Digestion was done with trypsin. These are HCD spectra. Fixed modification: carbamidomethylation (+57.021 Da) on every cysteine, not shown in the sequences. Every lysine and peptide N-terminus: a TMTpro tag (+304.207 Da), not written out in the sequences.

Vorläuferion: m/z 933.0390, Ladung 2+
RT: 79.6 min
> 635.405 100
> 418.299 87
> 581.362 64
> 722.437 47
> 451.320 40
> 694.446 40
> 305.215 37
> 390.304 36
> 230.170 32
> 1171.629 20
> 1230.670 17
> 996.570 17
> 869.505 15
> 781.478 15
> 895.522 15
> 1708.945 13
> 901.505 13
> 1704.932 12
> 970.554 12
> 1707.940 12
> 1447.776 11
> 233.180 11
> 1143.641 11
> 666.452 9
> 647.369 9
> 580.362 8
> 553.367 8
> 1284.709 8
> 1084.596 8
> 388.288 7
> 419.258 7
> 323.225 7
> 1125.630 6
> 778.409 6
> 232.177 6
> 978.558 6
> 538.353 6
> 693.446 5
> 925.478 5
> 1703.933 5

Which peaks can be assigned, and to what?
{"305.215": "cleaved tag", "390.304": "a1", "418.299": "b1", "451.320": "y1", "538.353": "y2", "553.367": "a2", "581.362": "b2", "635.405": "y3", "666.452": "a3", "694.446": "b3", "722.437": "y4", "781.478": "b4", "869.505": "y5", "895.522": "b5", "970.554": "y6", "978.558": "b6-18", "996.570": "b6", "1084.596": "y7", "1125.630": "b7-18", "1143.641": "b7", "1171.629": "y8", "1230.670": "b8", "1284.709": "y9", "1447.776": "y10"}

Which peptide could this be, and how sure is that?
{"IYISNTFSPSK": "99%"}

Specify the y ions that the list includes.
y1, y2, y3, y4, y5, y6, y7, y8, y9 and y10.

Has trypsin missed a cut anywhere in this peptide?
No missed sites.

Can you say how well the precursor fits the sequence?
The mass error is +2.3 ppm, as the calculated m/z is 933.0368.